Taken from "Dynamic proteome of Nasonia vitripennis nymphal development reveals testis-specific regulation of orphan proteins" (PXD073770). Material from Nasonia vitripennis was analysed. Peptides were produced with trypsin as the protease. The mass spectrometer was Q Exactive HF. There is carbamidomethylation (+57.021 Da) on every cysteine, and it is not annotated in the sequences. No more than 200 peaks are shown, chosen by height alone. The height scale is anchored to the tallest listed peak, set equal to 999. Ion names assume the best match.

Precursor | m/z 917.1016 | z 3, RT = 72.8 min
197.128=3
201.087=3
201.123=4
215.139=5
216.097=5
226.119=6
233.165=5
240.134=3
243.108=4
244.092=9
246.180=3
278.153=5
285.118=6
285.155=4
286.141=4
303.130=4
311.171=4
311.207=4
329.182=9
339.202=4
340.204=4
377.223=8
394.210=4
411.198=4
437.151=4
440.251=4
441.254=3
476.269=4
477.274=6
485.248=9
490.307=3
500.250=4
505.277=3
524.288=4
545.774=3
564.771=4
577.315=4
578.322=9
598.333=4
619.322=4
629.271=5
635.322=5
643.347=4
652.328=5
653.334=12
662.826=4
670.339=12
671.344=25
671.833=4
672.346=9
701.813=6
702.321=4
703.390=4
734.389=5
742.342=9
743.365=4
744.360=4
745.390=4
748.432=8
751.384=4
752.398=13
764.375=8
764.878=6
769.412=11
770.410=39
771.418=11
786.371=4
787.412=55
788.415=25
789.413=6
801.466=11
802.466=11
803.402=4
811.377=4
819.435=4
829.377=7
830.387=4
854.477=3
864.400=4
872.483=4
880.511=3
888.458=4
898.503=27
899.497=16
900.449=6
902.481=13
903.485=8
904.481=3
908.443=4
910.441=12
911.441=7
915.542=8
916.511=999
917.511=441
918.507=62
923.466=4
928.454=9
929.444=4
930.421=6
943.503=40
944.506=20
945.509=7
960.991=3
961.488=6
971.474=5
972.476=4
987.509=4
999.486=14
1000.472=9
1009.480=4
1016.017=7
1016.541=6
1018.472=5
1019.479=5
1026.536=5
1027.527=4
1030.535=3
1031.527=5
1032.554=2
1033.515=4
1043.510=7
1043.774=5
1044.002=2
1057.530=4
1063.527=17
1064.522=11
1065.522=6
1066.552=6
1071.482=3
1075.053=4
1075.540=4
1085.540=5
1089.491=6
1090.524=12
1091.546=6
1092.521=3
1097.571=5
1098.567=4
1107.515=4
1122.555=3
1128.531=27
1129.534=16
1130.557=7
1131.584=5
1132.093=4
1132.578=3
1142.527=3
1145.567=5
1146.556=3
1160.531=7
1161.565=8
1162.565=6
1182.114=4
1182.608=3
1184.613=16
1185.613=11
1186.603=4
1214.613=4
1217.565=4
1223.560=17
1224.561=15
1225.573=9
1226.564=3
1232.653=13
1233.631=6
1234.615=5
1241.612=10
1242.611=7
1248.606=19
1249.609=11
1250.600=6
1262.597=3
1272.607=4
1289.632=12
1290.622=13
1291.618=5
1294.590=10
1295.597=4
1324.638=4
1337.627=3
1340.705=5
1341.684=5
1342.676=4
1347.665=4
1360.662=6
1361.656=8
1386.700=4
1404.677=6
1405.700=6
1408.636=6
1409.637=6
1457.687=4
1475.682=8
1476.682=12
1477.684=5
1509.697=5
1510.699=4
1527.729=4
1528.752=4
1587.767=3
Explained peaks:
y3: 485.248
y8(2+): 545.774
y4: 598.333
b14(2+): 701.813
b14(2+) M+1: 702.321
b15-H2O(2+): 742.342
y5: 745.390
y14-H2O(2+): 786.371
y17-NH3(2+): 908.443
y7: 943.503
y7 M+1: 944.506
y7 M+2: 945.509
y8-CH4SO: 1026.536
b10-H2O: 1071.482
b10: 1089.491
y8: 1090.524
y9-CH4SO: 1097.571
y9-CH4SO M+1: 1098.567
b11-H2O: 1142.527
b11: 1160.531
y9: 1161.565
y9 M+1: 1162.565
y10: 1248.606
y10 M+1: 1249.609
y11: 1347.665
y12-H2O: 1386.700
y12: 1404.677
Candidate: VDVDKCAETAAGQGVSAM[Oxidation]PTFIFYR
Match confidence: very likely
Alternative assignments: none
Theoretical neutral mass: 2748.2887 Da
Share of listed intensity explained: 7%
Backbone bonds with an ion: 11 of 24
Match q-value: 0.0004
From protein: Thioredoxin-like protein 1 (100114636, A0A7M7LK12)
Protein's organism: Nasonia vitripennis
Measured neutral mass: 2748.283 Da